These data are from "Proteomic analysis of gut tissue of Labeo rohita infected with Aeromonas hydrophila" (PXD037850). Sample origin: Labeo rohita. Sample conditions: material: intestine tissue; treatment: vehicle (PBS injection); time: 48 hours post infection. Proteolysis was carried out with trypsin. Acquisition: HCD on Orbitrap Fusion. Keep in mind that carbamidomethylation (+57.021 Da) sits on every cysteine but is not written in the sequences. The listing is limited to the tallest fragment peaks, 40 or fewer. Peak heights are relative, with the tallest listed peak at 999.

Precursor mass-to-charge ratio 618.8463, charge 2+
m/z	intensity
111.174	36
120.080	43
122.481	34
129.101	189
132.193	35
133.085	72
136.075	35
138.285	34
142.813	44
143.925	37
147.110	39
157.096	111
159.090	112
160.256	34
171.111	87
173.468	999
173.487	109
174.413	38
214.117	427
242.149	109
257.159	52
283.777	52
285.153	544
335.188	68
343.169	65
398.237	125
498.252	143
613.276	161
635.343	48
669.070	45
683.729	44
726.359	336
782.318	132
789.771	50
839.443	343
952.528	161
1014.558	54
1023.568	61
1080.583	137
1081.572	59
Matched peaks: {"y1 +K": 147.110, "y3 +ST": 335.188, "y4 +Y": 498.252, "y5 +D": 613.276, "y6 +I": 726.359, "y7 +L": 839.443, "y8 +L": 952.528, "y9 +A": 1023.568, "y10 +G": 1080.583, "b1 +(carb)-L": 157.096, "b2 +G": 214.117, "b3 +A": 285.153, "b4 +L": 398.237, "a1": 129.101, "a3": 257.159, "GAL internal": 242.149, "imm(Y)": 136.075}
Hits: {"(carb)-LGALLIDYSTK": "90%"}
PTMs: carbamylation on the N-terminus
Molecular formula: C56H93N13O18
Error: +1.5 ppm
Intensity explained: 57%
Backbone bonds with an ion: 9 of 10
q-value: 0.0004
Neutral mass: 1235.678 Da
Order not fixed by the main ion series: S9-T10